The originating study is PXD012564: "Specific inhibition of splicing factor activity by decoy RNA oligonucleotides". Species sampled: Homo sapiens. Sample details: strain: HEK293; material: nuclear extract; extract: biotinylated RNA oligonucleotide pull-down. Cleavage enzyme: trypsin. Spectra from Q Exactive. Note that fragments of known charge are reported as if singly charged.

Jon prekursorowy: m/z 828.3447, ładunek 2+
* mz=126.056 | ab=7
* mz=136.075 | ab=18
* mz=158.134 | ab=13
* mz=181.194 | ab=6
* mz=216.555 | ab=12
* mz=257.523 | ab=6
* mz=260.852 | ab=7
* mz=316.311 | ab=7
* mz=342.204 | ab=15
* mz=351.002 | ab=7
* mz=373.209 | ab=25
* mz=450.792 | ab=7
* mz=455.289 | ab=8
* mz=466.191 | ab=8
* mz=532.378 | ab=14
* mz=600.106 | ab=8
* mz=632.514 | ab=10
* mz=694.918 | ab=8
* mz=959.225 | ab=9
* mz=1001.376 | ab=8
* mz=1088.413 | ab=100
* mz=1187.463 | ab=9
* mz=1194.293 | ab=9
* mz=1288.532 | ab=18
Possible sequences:
* FGYTVSEENYMC[Carbamidomethyl]R, fairly confident
PTMs: carbamidomethylation on C12 | Formula: C71H102N18O24S2 | Precursor error: -0.4 ppm | Intensity explained: 47% | Cleavages seen: 5 of 12 | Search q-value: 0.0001 | Protein match: Glucosamine 6-phosphate N-acetyltransferase (GNPNAT1, Q96EK6) | Residues: 168-180 | Organism: Homo sapiens | Neutral mass: 1654.675 Da | Residues the ladder does not order: F1-Y3, E7-Y10, M11-R13
Fragment assignments:
  466.191 y3+ +MC[Carbamidomethyl]R
  1001.376 y7+
  1088.413 y8+ +S
  1187.463 y9+ +V
  1288.532 y10+ +T
  136.075 imm(Y)